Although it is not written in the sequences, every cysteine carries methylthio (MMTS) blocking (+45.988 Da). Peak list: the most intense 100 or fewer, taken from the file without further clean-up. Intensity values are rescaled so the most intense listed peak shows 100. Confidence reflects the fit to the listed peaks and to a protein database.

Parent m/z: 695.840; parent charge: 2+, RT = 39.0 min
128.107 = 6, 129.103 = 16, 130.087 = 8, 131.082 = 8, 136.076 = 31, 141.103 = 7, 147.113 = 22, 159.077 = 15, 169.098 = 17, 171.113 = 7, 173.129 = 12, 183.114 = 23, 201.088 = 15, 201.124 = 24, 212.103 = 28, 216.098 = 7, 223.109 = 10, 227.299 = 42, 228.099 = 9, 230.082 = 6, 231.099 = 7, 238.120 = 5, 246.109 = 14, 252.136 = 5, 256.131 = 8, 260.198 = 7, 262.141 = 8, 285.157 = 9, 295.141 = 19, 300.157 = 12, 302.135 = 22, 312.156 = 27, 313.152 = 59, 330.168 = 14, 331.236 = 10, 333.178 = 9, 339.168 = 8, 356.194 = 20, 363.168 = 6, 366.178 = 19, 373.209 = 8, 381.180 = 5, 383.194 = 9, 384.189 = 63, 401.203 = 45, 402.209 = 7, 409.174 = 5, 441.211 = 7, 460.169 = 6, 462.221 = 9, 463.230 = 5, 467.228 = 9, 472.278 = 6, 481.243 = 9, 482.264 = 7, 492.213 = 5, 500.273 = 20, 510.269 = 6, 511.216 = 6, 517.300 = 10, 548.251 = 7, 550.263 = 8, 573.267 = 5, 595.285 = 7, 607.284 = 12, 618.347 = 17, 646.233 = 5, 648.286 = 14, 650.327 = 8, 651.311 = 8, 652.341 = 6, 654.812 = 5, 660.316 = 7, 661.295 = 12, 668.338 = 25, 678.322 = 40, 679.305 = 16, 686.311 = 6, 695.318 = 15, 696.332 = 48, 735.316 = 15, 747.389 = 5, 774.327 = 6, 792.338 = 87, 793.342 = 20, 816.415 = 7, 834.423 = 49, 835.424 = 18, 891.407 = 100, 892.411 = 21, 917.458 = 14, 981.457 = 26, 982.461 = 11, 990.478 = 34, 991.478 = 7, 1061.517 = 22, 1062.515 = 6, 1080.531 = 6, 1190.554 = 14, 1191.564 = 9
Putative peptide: VTEAVVGSGEEADK - 0.99
PTMs: none
Theoretical neutral mass: 1389.6624 Da
Observed mass: 1389.665 Da
Order taken from the database: V1-T2, G9-E10
Peaks accounted for:
  129.103 y1-H2O
  130.087 y1-NH3
  147.113 y1
  173.129 a2
  183.114 b2-H2O
  201.124 b2
  262.141 y2
  300.157 int EAV
  302.135 int TEA
  312.156 b3-H2O
  330.168 b3
  333.178 y3
  373.209 a4
  383.194 b4-H2O
  401.203 b4
  402.209 b4 13C
  462.221 y4
  472.278 a5
  482.264 b5-H2O
  500.273 b5
  648.286 y6
  735.316 y7
  774.327 y8-H2O
  792.338 y8
  793.342 y8 13C
  891.407 y9
  892.411 y9 13C
  990.478 y10
  991.478 y10 13C
  1061.517 y11
  1062.515 y11 13C
  1190.554 y12
  1191.564 y12 13C

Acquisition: organism=Arabidopsis thaliana. Recorded for this sample: strain: Col-0; material: seedlings, 7-day-old; extract: streptavidin pull-down of biotinylated proteins, on-bead trypsin digest. The proteins underwent trypsin digestion. Instrument used: Orbitrap Exploris 480. Fragmentation used: HCD.